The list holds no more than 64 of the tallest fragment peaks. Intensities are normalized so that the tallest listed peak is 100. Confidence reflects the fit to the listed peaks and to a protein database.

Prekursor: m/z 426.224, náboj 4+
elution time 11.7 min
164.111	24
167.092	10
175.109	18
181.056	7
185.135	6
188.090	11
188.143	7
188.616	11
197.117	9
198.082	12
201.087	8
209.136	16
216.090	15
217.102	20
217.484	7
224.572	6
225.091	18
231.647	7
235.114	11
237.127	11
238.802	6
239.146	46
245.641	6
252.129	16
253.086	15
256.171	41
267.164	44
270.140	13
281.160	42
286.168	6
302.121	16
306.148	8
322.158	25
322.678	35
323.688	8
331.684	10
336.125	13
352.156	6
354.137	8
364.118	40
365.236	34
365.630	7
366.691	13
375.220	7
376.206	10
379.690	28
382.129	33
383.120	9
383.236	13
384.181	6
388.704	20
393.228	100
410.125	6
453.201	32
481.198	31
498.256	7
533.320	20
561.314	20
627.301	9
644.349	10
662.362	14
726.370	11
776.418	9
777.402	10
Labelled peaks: 383.24 [y3+ +HVK] | 498.26 [y4+ +D] | 627.30 [y5+ +E] | 726.37 [y6+ +V] | 256.17 [b2+ +VR] | 393.23 [b3+ +H] | 197.12 [b3++] | 245.64 [b4++ +P] | 561.31 [b5+ +A] | 281.16 [b5++] | 662.36 [b6+ +T] | 331.68 [b6++] | 388.70 [b7++ +N] | 239.15 [b2-NH3+] | 375.22 [b3-H2O+] | 376.21 [b3-NH3+] | 237.13 [b4-NH3++] | 644.35 [b6-H2O+] | 322.68 [b6-H2O++] | 365.24 [a3+] | 533.32 [a5+] | 198.08 [TN-H2O internal] | 216.09 [TN internal] | 225.09 [DH-CO internal] | 235.11 [HP internal] | 252.13 [PAT-H2O internal] | 253.09 [DH internal] | 270.14 [PAT internal] | 306.15 [HPA internal] | 352.16 [DHV internal] | 364.12 [EDH-H2O internal] | 382.13 [EDH internal] | 384.18 [PATN internal] | 481.20 [VEDH internal]
Assignment: VRHPATNTVVEDHVK [high, 99%]
Modifications: none
Molecular formula: C73H120N24O23
Monoisotopic mass: 1700.8958 Da
Intensity explained: 64%
Bonds covered: 10 of 14
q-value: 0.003
Neutral mass: 1700.867 Da
Stretches of unproven order: V1-R2, T8-V9, H13-K15

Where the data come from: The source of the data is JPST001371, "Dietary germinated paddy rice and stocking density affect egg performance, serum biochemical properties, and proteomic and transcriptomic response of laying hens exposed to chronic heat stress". The sample was sourced from Gallus gallus. Sample conditions: strain: Hy-line Brown; material: serum; heat stress: chronic cyclic 27-35 °C; method: nanoLC-MS/MS Q-TOF positive mode. The protein sample was treated with trypsin for digestion.